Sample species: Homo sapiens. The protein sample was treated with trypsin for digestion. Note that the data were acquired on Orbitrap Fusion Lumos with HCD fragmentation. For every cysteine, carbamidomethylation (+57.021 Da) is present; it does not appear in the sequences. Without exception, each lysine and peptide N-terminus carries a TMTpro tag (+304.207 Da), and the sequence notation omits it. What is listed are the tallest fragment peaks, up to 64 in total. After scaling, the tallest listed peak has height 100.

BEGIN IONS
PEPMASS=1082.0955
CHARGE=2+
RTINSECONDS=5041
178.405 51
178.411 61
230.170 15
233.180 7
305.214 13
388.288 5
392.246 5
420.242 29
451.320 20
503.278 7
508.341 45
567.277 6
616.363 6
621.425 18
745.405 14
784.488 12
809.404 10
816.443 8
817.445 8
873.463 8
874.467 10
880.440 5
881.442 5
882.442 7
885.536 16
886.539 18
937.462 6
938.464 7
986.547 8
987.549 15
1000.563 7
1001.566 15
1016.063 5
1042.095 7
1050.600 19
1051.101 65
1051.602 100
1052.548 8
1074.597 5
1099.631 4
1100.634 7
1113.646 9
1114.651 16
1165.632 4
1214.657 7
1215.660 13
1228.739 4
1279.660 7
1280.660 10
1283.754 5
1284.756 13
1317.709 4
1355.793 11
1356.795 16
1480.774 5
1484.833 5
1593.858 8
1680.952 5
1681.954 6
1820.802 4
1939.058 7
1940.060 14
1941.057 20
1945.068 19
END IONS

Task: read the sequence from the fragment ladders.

Precursor at m/z 1082.0955 and 2+, hence neutral mass 2162.176 Da.

y ladder, starting at 19.018 for water plus a proton, read from the C-terminus:
y1 451.320: +432.302 = K(+304.21)
y2 508.341: +57.021 = G
y3 621.425: +113.084 = L/I
y4 784.488: +163.063 = Y
y5 885.536: +101.048 = T
y6 1000.563: +115.027 = D
y7 1113.646: +113.083 = L/I
y9 1283.754: +170.108 = a gap that may be A + V, or G + L/I (this step gives no order)
Taking the last y ion from MH+ leaves 879.43 = residues not identified by this step

b series from the N-terminal end, starting value H+ (1.007):
b1 420.242: +419.235 = D with the terminal +304.21
b2 567.277: +147.035 = M(+15.99)
b4 809.404: +242.127 = a gap that may be E + L/I (this step gives no order)
b5 880.440: +71.036 = A
b6 937.462: +57.022 = G

Between the cleavages of b 937.462 and y 1113.646, by the precursor mass: 113.08 = L/I

Reading, N- to C-terminus: DM(+15.99)[242.127]AGLLDTYLGK (unresolved stretches are given as masses). Leu and Ile weigh the same, so both are written L.

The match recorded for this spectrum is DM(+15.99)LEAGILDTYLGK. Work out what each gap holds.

242.127: LE, 242.127 by calculation
Whole peptide: calculated 2162.179 Da, measured 2162.176.

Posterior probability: 0.99
Peaks accounted for:
451.320 → y1
508.341 → y2
621.425 → y3
784.488 → y4
885.536 → y5
1000.563 → y6
1113.646 → y7
1283.754 → y9
420.242 → b1
567.277 → b2
809.404 → b4
880.440 → b5
937.462 → b6
503.278 → b2-CH4SO
616.363 → b3-CH4SO
745.405 → b4-CH4SO
816.443 → b5-CH4SO
873.463 → b6-CH4SO
986.547 → b7-CH4SO
1099.631 → b8-CH4SO
1214.657 → b9-CH4SO
392.246 → a1
305.214 → cleaved tag
817.445 → b5-CH4SO 13C
881.442 → b5 13C
886.539 → y5 13C
938.464 → b6 13C